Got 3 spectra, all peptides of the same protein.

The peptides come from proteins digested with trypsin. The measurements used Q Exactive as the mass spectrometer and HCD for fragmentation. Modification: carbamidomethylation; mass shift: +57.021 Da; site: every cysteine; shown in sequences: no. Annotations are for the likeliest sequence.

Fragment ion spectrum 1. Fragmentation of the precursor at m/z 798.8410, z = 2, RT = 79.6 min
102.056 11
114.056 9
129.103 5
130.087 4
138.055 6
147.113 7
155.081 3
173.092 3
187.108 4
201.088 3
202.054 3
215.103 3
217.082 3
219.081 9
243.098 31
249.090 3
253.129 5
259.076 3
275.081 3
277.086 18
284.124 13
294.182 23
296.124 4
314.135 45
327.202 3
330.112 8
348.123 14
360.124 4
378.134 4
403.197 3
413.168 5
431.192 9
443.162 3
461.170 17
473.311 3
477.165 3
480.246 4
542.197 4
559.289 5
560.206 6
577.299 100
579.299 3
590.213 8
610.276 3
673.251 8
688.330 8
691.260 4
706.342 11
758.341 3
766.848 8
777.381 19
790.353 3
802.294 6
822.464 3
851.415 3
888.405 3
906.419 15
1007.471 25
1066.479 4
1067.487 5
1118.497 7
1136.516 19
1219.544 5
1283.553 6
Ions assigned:
102.06 immonium E
114.06 b1
129.10 y1-H2O
130.09 y1-NH3
147.11 y1
155.08 int(PG)
173.09 int(EA-CO)
201.09 int(EA)
215.10 a2
219.08 int(AM[Oxidation])
243.10 b2
249.09 int(M[Oxidation]E-CO)
259.08 int(M[Oxidation]E-H2O)
277.09 int(M[Oxidation]E)
284.12 int(EPG)
294.18 y2
296.12 b3-H2O
314.14 b3
330.11 int(EAM[Oxidation]-H2O)
348.12 int(EAM[Oxidation])
360.12 int(M[Oxidation]ET-H2O)
378.13 int(M[Oxidation]ET)
413.17 int(EPGE)
431.19 int(PGEF)
443.16 b4-H2O
461.17 b4
477.17 int(EAM[Oxidation]E)
480.25 y4
559.29 y5-H2O
577.30 y5
590.21 b5
673.25 b6-H2O
688.33 y6-H2O
691.26 b6
706.34 y6
777.38 y7
802.29 b7-H2O
888.41 y8-H2O
906.42 y8
1007.47 y9
1118.50 y10-H2O
1136.52 y10
1219.54 y11-CH4SO
1283.55 y11
Candidate: [Acetyl]-AEAM[Oxidation]ETEAEPGEFK
Certainty: very high, 99%

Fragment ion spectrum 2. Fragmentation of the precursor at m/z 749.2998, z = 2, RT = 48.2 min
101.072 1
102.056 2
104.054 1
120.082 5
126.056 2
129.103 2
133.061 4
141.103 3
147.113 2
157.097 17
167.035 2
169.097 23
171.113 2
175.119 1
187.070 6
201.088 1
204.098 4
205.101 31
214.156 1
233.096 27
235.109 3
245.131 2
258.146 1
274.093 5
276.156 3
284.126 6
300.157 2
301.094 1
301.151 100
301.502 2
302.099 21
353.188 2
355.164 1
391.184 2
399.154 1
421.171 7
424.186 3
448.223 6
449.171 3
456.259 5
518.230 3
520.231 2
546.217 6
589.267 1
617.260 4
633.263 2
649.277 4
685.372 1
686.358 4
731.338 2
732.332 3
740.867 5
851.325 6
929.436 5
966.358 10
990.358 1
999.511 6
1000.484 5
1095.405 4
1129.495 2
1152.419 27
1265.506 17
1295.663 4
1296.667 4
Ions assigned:
102.06 immonium E
104.05 immonium M
129.10 y1-H2O
147.11 y1
205.10 a2
233.10 b2
258.15 y2-H2O
276.16 y2
300.16 int(LGE)
302.10 int(GED)
391.18 y3
520.23 y4
633.26 y11++
649.28 y5
851.33 y7
966.36 y8
1095.41 y9
1152.42 y10
1265.51 y11
Candidate: TMLGEDSDEEDEK
Certainty: very high, 99%

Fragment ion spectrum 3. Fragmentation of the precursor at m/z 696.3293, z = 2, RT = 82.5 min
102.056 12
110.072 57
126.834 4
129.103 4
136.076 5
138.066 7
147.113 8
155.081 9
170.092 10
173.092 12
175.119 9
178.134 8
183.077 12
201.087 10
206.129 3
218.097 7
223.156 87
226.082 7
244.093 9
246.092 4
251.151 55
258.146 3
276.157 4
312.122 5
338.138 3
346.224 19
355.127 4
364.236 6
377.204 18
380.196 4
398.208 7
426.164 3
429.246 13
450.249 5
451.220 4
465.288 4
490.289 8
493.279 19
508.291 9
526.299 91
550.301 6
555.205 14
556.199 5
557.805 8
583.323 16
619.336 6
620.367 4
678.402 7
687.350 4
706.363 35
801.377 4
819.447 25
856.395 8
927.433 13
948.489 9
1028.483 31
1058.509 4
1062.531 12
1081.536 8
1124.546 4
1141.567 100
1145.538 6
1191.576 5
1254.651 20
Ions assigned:
102.06 a1
129.10 y1-H2O
147.11 y1
173.09 a2
183.08 b2-H2O
201.09 b2
258.15 y2-H2O
276.16 y2
312.12 b3-H2O
377.20 y3
426.16 b4-H2O
490.29 y4
555.21 b5-H2O
619.34 y5
706.36 y6
819.45 y7
948.49 y8
1062.53 y9
1191.58 y10
Candidate: EAENELSEITEK
Certainty: very high, 99%
Likely interfering peptide: HILTANYEFQR (2+), giving y1 175.12, b2 251.15, b3 364.24, y3 450.25, y6 856.40, y7 927.43, y8 1028.48, y9 1141.57, y10 1254.65

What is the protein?
Solute carrier family 4 member 1 adaptor protein (SLC4A1AP, A0A8V0ZCH4, Gallus gallus).

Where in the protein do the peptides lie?
AEAMETEAEPGEFK (2-15), TMLGEDSDEEDEK (203-215), EAENELSEITEK (402-413).

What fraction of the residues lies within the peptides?
Coverage: 39 of 689 residues, 6%.